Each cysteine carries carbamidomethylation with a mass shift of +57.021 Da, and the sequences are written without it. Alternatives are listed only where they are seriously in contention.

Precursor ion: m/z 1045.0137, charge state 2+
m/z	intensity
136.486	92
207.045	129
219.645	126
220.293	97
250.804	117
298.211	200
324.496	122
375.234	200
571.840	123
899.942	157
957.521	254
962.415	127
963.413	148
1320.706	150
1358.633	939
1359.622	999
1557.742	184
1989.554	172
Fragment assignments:
mz,ion
298.211,b3
375.234,y3
962.415,y9
963.413,y9 13C
1358.633,y13
Matches:
* ALLAYAQPIADDANDGDSIR (prob. 0.90)
Modifications: none
Theoretical neutral mass: 2088.0124 Da
Matched intensity: 37%
Bonds covered: 4 of 19
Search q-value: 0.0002
Order taken from the database: A1-L3, A4-Q7, P8-D11, D12-D17, S18-R20

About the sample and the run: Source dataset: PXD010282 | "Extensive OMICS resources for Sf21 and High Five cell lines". The study covers Spodoptera frugiperda and Trichoplusia ni. The sample: strain: High Five; material: cells; extract: tryptic peptides, high pH reversed-phase prefractionated; method: MaxQuant Andromeda peak list, HCD FTMS. Digestion enzyme: trypsin. Peaks come from MaxQuant's processed lists, in which most multiply charged fragments are given as 1+.